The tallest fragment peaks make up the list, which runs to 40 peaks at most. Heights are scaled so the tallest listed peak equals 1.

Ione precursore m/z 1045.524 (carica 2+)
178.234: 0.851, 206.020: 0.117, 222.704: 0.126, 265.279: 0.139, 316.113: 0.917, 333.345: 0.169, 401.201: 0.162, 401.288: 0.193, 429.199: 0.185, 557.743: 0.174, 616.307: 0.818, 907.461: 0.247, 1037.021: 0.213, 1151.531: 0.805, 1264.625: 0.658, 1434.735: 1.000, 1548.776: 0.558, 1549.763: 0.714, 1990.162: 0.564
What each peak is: 616.307 y5+; 907.461 y7+ +YK; 1151.531 y9+ +ED; 1264.625 y10+ +I; 1434.735 y12+ +GL; 1548.776 y13+ +N; 316.113 b3+ +AED; 429.199 b4+ +L; 1037.021 parent-NH3++
What it could be:
#1 AEDLINGLIEDYKPQSER - probable
Molecular formula: C90H144N24O33
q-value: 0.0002
Organism: Trichoplusia ni

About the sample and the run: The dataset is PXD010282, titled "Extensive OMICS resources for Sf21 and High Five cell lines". Species listed for the study: Spodoptera frugiperda and Trichoplusia ni. Experimental condition: strain: High Five; material: cells; extract: tryptic peptides, high pH reversed-phase prefractionated; method: MaxQuant Andromeda peak list, HCD FTMS. The proteins were cleaved with trypsin. Processing: isotope clusters collapsed and converted to charge 1; other peaks left as measured.